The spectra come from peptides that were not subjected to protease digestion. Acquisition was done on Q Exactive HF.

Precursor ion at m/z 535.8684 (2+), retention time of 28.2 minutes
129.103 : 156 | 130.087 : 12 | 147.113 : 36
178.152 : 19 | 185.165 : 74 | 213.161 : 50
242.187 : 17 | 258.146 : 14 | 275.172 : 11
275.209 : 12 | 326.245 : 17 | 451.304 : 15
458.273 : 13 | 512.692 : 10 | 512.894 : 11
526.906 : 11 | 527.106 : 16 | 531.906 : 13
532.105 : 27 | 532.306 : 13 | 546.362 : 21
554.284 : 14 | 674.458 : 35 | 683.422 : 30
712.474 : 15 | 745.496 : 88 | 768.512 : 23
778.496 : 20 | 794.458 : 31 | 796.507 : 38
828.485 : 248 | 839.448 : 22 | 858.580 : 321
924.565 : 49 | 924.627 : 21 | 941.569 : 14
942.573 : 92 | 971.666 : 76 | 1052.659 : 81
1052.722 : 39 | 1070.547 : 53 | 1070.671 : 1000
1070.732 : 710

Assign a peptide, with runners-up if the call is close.
VIIAKVTAKK - 99%

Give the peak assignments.
129.10 y1-H2O | 130.09 y1-NH3 | 147.11 y1 | 185.17 a2 | 213.16 b2 | 275.21 y2 | 326.25 b3 | 546.36 y5 | 674.46 y6 | 745.50 y7 | 858.58 y8 | 924.63 b9 | 971.67 y9 | 1070.73 prec

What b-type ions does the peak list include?
b2, b3 and b9.